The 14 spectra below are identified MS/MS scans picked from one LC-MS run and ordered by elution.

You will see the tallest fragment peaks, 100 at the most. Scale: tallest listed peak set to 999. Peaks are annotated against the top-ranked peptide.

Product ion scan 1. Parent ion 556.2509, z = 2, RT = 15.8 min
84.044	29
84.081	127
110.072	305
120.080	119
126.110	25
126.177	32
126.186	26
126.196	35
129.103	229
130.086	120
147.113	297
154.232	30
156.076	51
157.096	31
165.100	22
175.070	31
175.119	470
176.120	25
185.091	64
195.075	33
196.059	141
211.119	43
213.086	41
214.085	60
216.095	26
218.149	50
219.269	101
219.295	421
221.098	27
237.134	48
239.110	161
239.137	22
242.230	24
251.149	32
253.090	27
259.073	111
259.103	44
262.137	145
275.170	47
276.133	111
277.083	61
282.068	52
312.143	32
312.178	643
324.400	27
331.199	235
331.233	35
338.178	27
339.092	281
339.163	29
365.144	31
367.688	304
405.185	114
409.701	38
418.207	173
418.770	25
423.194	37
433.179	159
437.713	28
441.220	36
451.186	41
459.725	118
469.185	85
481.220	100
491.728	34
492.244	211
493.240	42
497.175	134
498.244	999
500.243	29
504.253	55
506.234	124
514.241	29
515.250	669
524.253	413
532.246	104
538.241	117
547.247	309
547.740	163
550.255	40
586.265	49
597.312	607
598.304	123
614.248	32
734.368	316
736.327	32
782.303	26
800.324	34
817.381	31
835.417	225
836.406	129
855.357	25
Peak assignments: 498.244: y4, 312.178: y2, 597.312: y5, 175.119: y1, 524.253: parent-CH4SO²⁺, 734.368: y6, 547.247: parent-H2O²⁺, 110.072: immonium H, 367.688: y6²⁺, 129.103: internal VG-CO, 835.417: y7, 418.207: y7²⁺, 547.740: parent-NH3²⁺, 259.073: b2-H2O, 481.220: y4-NH3, 277.083: b2, 237.134: internal HV, 213.086: b2-CH4SO, 409.701: y7-NH3²⁺, 441.220: y3, 800.324: b7, 491.728: y8²⁺, 736.327: b7-CH4SO, 157.096: internal VG, 84.044: immonium E-H2O
First choice: EM(ox)THVGEHR, secure
Modifications: oxidation on M2 | Backbone bonds with an ion: 8 of 8 | Observed mass: 1110.487 Da

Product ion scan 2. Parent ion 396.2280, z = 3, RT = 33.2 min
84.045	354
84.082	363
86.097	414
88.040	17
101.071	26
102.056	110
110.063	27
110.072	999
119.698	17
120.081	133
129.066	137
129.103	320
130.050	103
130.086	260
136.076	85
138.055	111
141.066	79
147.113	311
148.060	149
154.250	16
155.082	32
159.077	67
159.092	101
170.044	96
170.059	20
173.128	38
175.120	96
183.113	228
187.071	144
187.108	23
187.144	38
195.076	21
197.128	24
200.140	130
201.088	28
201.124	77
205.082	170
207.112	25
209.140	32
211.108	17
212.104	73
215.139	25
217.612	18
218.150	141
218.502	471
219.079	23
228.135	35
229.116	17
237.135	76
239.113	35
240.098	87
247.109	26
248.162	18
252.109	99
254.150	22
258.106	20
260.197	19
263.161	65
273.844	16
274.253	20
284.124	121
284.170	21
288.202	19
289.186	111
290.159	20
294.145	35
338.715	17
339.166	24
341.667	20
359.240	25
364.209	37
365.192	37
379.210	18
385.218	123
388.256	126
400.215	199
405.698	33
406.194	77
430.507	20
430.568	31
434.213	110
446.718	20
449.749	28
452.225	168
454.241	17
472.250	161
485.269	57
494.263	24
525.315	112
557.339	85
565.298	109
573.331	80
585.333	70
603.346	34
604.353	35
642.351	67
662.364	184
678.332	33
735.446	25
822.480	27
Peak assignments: 110.072: immonium H, 86.097: immonium L/I, 84.082: immonium K-NH3, 129.103: y1-H2O, 147.113: y1, 130.086: y1-NH3, 400.215: b7²⁺, 662.364: b6, 452.225: b4, 218.150: y2, 200.140: y2-H2O, 388.256: y4, 525.315: y5, 289.186: y3, 434.213: b4-H2O, 252.109: b2, 201.124: y2-NH3, 263.161: y5²⁺, 485.269: b9²⁺, 365.192: b3, 449.749: b8²⁺, 822.480: y8, 735.446: y7, 379.210: internal HVAA, 217.612: b4-H2O²⁺
First choice: HNISPLHVAAK, secure
Modifications: none | Backbone bonds with an ion: 8 of 10 | Observed mass: 1185.662 Da

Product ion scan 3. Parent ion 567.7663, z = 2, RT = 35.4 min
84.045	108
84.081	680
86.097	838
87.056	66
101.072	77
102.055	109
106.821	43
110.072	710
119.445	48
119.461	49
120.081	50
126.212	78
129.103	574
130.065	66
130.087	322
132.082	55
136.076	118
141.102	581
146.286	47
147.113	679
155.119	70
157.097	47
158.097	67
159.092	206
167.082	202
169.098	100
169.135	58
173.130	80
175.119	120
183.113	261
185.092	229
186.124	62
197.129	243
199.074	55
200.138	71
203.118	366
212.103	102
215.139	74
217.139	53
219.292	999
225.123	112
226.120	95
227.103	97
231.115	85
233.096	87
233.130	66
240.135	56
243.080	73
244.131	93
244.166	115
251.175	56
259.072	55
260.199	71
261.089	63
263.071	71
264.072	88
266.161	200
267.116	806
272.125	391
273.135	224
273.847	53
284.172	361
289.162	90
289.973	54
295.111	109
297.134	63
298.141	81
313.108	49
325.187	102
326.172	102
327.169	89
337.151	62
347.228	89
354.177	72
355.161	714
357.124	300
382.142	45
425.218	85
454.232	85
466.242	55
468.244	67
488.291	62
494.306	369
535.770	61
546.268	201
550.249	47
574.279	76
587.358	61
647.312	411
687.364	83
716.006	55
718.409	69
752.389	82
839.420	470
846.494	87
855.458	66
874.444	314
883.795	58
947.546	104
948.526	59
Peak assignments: 86.097: immonium L/I, 647.312: y5, 874.444: y7, 357.124: b3-H2O, 546.268: y4, 175.119: y1, 102.055: a1, 84.045: immonium E-H2O, 289.162: y2, 233.096: a2, 101.072: immonium Q, 243.080: b2-H2O, 87.056: immonium N, 261.089: b2
First choice: EMNLTQENR, probable
Modifications: none | Backbone bonds with an ion: 5 of 8 | Observed mass: 1133.518 Da

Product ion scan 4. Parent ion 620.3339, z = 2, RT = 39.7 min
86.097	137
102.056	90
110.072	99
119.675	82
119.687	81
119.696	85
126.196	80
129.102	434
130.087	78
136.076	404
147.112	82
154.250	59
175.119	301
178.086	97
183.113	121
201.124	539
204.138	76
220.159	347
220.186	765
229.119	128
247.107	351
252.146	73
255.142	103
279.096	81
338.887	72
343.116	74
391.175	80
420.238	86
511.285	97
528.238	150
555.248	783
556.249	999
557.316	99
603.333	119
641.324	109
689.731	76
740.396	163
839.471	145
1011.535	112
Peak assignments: 201.124: a2, 129.102: y1-H2O, 740.396: y6, 528.238: y4, 839.471: y7, 86.097: immonium L/I, 229.119: b2, 1011.535: y9, 641.324: y5, 110.072: immonium H, 102.056: a1, 420.238: y7²⁺, 147.112: y1, 391.175: y3, 130.087: y1-NH3
First choice: EVTAVVLHEDK, secure
Modifications: none | Backbone bonds with an ion: 7 of 10 | Observed mass: 1238.653 Da

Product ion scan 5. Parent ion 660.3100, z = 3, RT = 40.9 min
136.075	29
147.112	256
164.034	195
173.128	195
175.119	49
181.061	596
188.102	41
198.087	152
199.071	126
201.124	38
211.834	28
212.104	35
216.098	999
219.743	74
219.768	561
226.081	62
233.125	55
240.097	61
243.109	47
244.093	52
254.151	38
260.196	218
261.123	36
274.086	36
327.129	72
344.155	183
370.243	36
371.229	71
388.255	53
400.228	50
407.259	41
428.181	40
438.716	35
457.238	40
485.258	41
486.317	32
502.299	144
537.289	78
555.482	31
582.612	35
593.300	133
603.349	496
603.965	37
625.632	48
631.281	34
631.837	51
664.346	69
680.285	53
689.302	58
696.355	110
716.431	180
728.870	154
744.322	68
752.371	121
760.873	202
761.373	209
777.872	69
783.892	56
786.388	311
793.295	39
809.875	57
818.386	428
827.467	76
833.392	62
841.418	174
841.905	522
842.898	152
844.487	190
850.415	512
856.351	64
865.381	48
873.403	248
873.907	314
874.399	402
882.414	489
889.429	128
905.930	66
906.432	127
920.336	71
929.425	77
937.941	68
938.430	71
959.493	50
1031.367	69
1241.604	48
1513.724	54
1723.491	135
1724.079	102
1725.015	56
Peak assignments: 216.098: b2, 850.415: y14-CH4SO²⁺, 603.349: y5, 882.414: y14²⁺, 818.386: y13²⁺, 873.907: y14-NH3²⁺, 786.388: y13-CH4SO²⁺, 147.112: y1, 873.403: y14-H2O²⁺, 260.196: y2, 761.373: y12²⁺ isotope, 760.873: y12²⁺, 844.487: y7, 344.155: b3, 716.431: y6, 728.870: y12-CH4SO²⁺, 198.087: b2-H2O, 502.299: y4, 199.071: b2-NH3, 696.355: y11²⁺, 827.467: y7-NH3, 327.129: b3-NH3, 371.229: y3-NH3, 937.941: y15-NH3²⁺, 856.351: b7-NH3, 809.875: y13-NH3²⁺, 680.285: b11-NH3²⁺, 388.255: y3, 244.093: internal QD, 631.837: y10²⁺, 243.109: internal NQ, 188.102: a2, 428.181: b7-H2O²⁺, 457.238: internal QLTN, 370.243: y3-H2O
First choice: SQQDEERM(ox)DQLTNQLK, secure
Modifications: oxidation on M8 | Backbone bonds with an ion: 12 of 15 | Observed mass: 1977.908 Da

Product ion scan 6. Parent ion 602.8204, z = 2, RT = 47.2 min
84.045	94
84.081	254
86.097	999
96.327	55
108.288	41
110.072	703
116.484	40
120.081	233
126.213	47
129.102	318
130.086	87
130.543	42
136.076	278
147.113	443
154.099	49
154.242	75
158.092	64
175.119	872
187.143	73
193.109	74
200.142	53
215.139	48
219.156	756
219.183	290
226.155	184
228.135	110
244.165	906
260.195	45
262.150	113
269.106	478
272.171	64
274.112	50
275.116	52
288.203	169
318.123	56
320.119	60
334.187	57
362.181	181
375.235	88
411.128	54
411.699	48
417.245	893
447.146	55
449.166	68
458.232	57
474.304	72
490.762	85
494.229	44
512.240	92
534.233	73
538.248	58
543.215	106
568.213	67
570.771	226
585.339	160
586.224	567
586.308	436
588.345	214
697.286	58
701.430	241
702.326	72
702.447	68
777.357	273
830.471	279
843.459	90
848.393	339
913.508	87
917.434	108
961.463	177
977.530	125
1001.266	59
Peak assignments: 86.097: immonium L/I, 175.119: y1, 830.471: y7, 701.430: y6, 588.345: y5, 262.150: y2, 228.135: b2, 84.045: immonium E-H2O, 375.235: y3, 913.508: y8-CH4SO, 474.304: y4, 158.092: y1-NH3, 200.142: a2
First choice: INM(ox)ELNVISR, secure
Modifications: oxidation on M3 | Backbone bonds with an ion: 8 of 9 | Observed mass: 1203.626 Da

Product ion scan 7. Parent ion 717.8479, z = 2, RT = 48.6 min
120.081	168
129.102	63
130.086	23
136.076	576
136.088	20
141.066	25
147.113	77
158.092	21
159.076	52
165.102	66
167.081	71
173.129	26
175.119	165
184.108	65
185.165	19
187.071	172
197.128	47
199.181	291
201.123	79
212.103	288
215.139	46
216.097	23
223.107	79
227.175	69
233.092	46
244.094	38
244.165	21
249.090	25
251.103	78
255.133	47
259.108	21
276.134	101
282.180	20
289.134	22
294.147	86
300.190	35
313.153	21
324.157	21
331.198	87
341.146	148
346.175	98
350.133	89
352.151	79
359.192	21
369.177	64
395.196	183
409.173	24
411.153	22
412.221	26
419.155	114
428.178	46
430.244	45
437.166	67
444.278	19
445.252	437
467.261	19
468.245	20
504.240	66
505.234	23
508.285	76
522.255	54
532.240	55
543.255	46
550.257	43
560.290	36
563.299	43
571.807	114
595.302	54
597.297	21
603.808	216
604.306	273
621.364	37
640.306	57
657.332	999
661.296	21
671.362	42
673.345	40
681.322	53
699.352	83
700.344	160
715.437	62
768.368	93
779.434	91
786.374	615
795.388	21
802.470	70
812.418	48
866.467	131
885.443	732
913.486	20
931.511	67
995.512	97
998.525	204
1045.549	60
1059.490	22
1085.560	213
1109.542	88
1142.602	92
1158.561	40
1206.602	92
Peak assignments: 657.332: y6, 885.443: y8, 786.374: y7, 136.076: immonium Y, 445.252: y4, 1085.560: y10, 998.525: y9, 187.071: b2, 175.119: y1, 419.155: b4-H2O, 768.368: y7-H2O, 350.133: b3, 201.123: internal SL, 223.107: internal YS-CO, 251.103: internal YS, 437.166: b4, 640.306: y6-NH3, 532.240: b5-H2O, 522.255: a5, 159.076: a2, 233.092: internal YS-H2O, 543.255: y5-NH3, 550.257: b5, 300.190: internal SLV, 173.129: internal SL-CO, 409.173: a4, 158.092: y1-NH3, 282.180: internal SLV-H2O
First choice: GEYSLVEPDGNVR, secure
Modifications: none | Backbone bonds with an ion: 8 of 12 | Observed mass: 1433.681 Da
Probably mixed in: IIPNESGTLITM(ox)K, 2+, precursor 716.89. Ions: 147.113: y1, 227.175: b2, 294.147: y2, 395.196: y3, 621.364: y5, 779.434: y7, 812.418: b8, 866.467: y8, 995.512: y9, 1206.602: y11

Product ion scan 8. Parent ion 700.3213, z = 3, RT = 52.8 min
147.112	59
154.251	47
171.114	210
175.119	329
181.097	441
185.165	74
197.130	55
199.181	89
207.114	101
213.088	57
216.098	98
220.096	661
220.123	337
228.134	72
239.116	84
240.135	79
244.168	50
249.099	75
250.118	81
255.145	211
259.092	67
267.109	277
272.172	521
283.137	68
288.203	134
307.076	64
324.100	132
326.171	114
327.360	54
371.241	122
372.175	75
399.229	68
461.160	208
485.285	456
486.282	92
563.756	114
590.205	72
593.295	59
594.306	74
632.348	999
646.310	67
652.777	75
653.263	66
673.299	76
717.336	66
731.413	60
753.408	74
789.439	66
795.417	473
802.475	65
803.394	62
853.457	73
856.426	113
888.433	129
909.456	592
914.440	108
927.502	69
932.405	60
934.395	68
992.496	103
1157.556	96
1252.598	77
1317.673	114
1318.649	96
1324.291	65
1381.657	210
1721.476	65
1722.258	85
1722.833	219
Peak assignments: 632.348: y5, 909.456: y7, 272.172: y2, 795.417: y6, 485.285: y4, 175.119: y1, 267.109: internal HE, 255.145: y2-NH3, 1381.657: y11, 461.160: b3, 324.100: b2, 888.433: y14²⁺, 371.241: y3, 326.171: internal PDL, 992.496: y8-CH4SO, 239.116: internal HE-CO, 249.099: internal HE-H2O, 652.777: b10²⁺, 590.205: b4, 213.088: internal PD, 197.130: internal VP
First choice: YC(cam)HEKPDLM(ox)NYFNVPR, secure
Modifications: carbamidomethylation on C2 and oxidation on M9 | Backbone bonds with an ion: 11 of 15 | Observed mass: 2097.942 Da

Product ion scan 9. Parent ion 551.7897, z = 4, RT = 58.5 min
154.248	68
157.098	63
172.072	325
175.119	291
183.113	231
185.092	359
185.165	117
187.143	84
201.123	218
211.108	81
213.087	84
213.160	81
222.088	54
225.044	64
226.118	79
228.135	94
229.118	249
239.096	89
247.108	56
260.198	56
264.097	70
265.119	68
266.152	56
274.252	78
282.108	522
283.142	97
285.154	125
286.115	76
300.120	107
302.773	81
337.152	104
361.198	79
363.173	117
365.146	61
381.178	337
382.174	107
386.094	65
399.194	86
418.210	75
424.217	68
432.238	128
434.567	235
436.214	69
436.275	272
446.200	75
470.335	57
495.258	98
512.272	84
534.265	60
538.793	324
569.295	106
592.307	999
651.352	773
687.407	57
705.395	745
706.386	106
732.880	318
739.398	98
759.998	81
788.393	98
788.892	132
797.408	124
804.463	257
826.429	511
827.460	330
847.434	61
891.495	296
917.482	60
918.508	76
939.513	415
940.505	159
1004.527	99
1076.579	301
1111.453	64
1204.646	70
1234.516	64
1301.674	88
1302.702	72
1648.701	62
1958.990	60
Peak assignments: 651.352: y11²⁺, 826.429: y7, 939.513: y8, 538.793: y9²⁺, 732.880: y12²⁺, 1076.579: y9, 175.119: y1, 434.567: y11³⁺, 788.892: y13-NH3²⁺, 432.238: y3, 285.154: b3, 797.408: y13²⁺, 382.174: b4-NH3, 569.295: y4, 495.258: b5-NH3, 788.393: y13-H2O²⁺, 739.398: y6, 228.135: b2, 1301.674: y11, 399.194: b4, 211.108: b2-NH3, 361.198: y2, 286.115: internal NGN, 1204.646: y10, 1958.990: y17-H2O
First choice: LNGNLVEYPQHLSGLHAWR, secure
Modifications: none | Backbone bonds with an ion: 15 of 18 | Observed mass: 2203.130 Da

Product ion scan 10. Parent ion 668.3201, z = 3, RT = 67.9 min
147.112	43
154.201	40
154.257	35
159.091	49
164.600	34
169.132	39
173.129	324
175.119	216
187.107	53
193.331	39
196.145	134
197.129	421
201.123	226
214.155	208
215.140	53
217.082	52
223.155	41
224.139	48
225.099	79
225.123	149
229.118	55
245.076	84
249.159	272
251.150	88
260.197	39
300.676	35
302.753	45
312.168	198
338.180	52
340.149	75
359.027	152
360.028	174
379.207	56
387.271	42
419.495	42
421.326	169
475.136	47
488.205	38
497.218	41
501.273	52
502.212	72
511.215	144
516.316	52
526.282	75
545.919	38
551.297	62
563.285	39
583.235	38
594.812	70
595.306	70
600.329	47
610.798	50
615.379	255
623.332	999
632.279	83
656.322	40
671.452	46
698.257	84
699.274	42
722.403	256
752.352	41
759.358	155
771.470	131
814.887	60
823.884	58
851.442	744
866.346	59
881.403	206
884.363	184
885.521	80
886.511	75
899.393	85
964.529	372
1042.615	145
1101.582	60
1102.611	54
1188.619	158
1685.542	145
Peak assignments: 623.332: y5, 851.442: y7, 197.129: internal VP, 964.529: y8, 722.403: y6, 201.123: internal LD-CO, 175.119: y1, 214.155: a2, 881.403: y15²⁺, 312.168: y5²⁺, 884.363: b8-H2O, 1188.619: y10, 225.123: b2-NH3, 511.215: b9-H2O²⁺, 251.150: internal HI, 698.257: b6-H2O, 245.076: internal DE, 632.279: b11-H2O²⁺, 225.099: internal SH, 526.282: y4, 340.149: b3-NH3, 594.812: y10²⁺, 551.297: y9²⁺, 814.887: y14-H2O²⁺, 1101.582: y9, 823.884: y14²⁺, 379.207: y3, 229.118: internal LD, 187.107: internal VS, 217.082: internal DE-CO, 338.180: internal SHI, 224.139: b2-H2O, 223.155: internal HI-CO, 169.132: internal VP-CO, 583.235: b5-H2O
First choice: QLDEDDVSHIEVPFFGR, secure
Modifications: none | Backbone bonds with an ion: 11 of 16 | Observed mass: 2001.938 Da

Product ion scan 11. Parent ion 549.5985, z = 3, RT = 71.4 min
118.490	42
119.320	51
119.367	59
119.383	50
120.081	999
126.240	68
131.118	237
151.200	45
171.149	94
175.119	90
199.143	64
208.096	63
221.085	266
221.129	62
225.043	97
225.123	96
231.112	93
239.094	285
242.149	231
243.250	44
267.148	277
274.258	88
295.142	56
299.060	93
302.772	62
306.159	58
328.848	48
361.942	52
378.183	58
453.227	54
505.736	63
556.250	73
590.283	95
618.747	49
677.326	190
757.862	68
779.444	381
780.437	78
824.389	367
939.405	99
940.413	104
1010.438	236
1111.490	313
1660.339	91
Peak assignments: 120.081: immonium F, 824.389: y6, 1111.490: y9, 267.148: internal FF-CO, 1010.438: y8, 242.149: b2, 677.326: y5, 940.413: y7 isotope, 939.405: y7, 225.123: b2-NH3, 590.283: y4, 175.119: y1, 556.250: y9²⁺, 505.736: y8²⁺, 306.159: y2, 295.142: internal FF, 453.227: y3
First choice: IQFFTADFSHFMR, secure
Modifications: none | Backbone bonds with an ion: 10 of 12 | Observed mass: 1645.774 Da

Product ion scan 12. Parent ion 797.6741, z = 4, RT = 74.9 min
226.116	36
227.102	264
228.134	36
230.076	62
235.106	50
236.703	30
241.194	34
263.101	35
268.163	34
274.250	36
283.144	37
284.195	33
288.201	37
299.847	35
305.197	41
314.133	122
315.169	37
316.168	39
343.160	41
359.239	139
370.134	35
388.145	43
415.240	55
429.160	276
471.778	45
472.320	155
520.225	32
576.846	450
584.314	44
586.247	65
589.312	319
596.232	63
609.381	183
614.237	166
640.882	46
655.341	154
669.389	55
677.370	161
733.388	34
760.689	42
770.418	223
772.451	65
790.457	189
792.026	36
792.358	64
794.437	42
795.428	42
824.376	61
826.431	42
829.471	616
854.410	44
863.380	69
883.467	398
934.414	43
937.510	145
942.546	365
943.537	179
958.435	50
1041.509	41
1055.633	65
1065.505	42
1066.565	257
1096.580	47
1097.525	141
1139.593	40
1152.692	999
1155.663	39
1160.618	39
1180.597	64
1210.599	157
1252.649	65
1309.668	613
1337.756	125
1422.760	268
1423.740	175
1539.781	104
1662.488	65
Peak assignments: 1152.692: y10, 829.471: y7, 1309.668: b12, 576.846: y10²⁺, 883.467: y17²⁺, 942.546: y8, 589.312: y17³⁺, 429.160: internal PESD, 1422.760: b13, 227.102: internal PE, 1066.565: b10, 770.418: y15²⁺, 790.457: b8, 609.381: y5, 677.370: b7, 472.320: y4, 655.341: b12²⁺, 937.510: b9, 359.239: y3, 1337.756: y13, 314.133: internal PES, 772.451: y6, 1055.633: y9, 1252.649: b11, 230.076: internal DGG, 669.389: y13²⁺, 415.240: y7²⁺, 640.882: y12²⁺, 471.778: y8²⁺, 826.431: y16-NH3²⁺, 305.197: y5²⁺, 288.201: y2, 226.116: internal GAP, 268.163: internal GLP, 284.195: b3
First choice: VLAANAHIFEWGLPESDGGAPLLGYHIAIR, secure
Modifications: none | Backbone bonds with an ion: 20 of 29 | Observed mass: 3186.667 Da

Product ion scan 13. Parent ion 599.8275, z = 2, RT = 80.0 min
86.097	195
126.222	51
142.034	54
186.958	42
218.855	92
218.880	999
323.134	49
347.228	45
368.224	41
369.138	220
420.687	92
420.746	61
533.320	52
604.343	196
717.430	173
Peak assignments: 369.138: b4, 604.343: y5, 86.097: immonium L/I, 717.430: y6, 347.228: y3
First choice: (pyro)-QAADIIAWVTK, probable
Modifications: cyclisation to pyroglutamate on the N-terminus | Backbone bonds with an ion: 4 of 10 | Observed mass: 1197.640 Da

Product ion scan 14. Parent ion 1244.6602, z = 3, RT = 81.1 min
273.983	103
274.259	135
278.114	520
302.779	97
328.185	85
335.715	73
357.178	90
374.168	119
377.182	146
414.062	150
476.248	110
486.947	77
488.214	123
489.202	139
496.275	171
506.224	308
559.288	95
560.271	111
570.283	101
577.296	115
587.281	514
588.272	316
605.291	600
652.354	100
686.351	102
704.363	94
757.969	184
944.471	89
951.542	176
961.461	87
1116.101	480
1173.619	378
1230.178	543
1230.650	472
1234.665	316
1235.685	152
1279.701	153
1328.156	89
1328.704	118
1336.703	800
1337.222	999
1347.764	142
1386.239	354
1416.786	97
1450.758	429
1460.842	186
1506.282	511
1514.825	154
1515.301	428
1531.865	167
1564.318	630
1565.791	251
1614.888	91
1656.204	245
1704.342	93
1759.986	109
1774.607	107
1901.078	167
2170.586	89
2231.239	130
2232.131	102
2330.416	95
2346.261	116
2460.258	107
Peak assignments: 1336.703: y25²⁺, 1564.318: y29²⁺, 605.291: b5, 1230.178: y23²⁺, 278.114: internal YN, 587.281: b5-H2O, 1506.282: y28-NH3²⁺, 1116.101: y21²⁺, 1450.758: y27²⁺, 1173.619: y22²⁺, 1386.239: y26²⁺, 588.272: b5-NH3, 1234.665: y11, 506.224: b4, 1460.842: y13, 496.275: y4, 1531.865: y14, 1901.078: y18, 1514.825: y28²⁺, 1279.701: y24²⁺, 377.182: internal VYN, 1347.764: y12, 489.202: b4-NH3, 2231.239: y21, 488.214: b4-H2O, 374.168: b3-H2O, 2346.261: y22, 577.296: a5, 476.248: internal VYNV, 686.351: b6-H2O, 652.354: y6, 704.363: b6, 357.178: internal VQE, 961.461: b8, 328.185: internal VLD
First choice: EVYNVVQEVNVLDSQDAANLALLSRPELGVTFTK, secure
Modifications: none | Backbone bonds with an ion: 17 of 33 | Observed mass: 3730.959 Da

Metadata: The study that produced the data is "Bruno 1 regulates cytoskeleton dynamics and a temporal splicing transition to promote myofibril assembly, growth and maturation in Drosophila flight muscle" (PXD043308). The sample originates from Drosophila melanogaster. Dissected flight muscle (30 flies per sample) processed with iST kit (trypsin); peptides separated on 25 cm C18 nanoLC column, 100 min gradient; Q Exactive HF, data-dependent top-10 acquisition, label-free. Sample conditions: material: flight muscle. The proteins underwent trypsin digestion. The measurements used Q Exactive HF as the mass spectrometer and HCD for fragmentation.